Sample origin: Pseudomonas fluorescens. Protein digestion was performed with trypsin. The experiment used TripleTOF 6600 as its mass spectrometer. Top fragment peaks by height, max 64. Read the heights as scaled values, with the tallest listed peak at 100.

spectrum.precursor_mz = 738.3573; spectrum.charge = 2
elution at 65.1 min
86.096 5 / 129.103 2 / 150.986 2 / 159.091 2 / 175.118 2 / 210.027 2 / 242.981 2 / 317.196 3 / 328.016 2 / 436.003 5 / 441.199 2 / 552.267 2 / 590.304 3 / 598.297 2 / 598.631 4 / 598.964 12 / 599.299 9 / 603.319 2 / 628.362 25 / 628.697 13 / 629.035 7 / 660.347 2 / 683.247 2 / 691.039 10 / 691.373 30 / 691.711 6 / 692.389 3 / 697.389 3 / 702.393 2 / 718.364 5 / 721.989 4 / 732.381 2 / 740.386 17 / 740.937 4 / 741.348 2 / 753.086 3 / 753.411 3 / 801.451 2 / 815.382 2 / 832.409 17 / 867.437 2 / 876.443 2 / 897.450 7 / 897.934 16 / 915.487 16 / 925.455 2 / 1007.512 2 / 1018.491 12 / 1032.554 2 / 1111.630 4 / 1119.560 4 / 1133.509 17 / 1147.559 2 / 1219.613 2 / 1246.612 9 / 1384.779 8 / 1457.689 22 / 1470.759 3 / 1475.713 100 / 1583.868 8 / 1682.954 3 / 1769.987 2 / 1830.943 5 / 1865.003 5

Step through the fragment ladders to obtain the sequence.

The precursor, m/z 738.3573 with charge state 2+, has neutral mass 1474.700 Da.

y ladder (C-terminus first), start = water + proton (19.018):
y1 175.118: +156.100 = R
y3 317.196: +142.078 = tentatively A + A
y5 590.304: +273.108 = a gap, perhaps C(+57.02) + L/I, or S + W
y6 718.364: +128.060 = Q
y7 832.409: +114.045 = N
y8 1018.491: +186.082 = W
y9 1133.509: +115.018 = D
y10 1246.612: +113.103 = L/I
Going from the last y ion to the whole peptide (MH+): 229.10 = a gap, perhaps Q + T

These steps get as far as <gap 229.10>LDWNQ<gap 273.108><gap 142.078>R, leaving the gaps open. Mass does not tell L from I, so L stands for either.

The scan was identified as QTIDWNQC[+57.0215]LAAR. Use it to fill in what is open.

The gap of 229.10 is QT, calculated 229.106.
The gap of 273.108 is C[+57.0215]L, calculated 273.115.
The gap of 142.078 is AA, calculated 142.074.
Total: 1474.699 Da calculated, 1474.700 Da from the precursor.

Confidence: confident, 99%
Assigned peaks: 86.10 (imm. L/I), 159.09 (imm. W), 175.12 (y1), 317.20 (y3), 441.20 (b4-NH3), 590.30 (y5), 718.36 (y6), 815.38 (y7-NH3), 832.41 (y7), 1018.49 (y8), 1133.51 (y9), 1246.61 (y10)